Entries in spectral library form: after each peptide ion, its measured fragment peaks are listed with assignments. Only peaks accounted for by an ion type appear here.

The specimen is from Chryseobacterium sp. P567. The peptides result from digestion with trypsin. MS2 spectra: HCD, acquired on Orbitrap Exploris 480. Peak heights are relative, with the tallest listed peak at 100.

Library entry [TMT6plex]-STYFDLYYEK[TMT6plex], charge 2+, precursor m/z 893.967
843.408/100 "b5"
230.170/96 "cleaved tag"
944.528/73 "y5"
376.276/53 "y1"
831.445/31 "y4"
1059.553/30 "y6"
668.381/30 "y3"
581.313/30 "b3"
418.251/23 "b2"
956.493/22 "b6"
317.203/22 "b1"
728.383/20 "b4"
505.318/15 "y2"
553.319/15 "a3"
136.076/14 "Y immonium"
1206.624/14 "y7"
1119.558/12 "b7"
700.383/11 "a4"
884.961/9 "parent-H2O++"
120.081/9 "F immonium"
289.208/8 "a1"
1282.617/6 "b8"
1042.532/6 "y6-NH3"
563.301/6 "b3-H2O"
1411.664/5 "b9"
390.256/5 "a2"
1470.736/4 "y9"
Confidence: near certain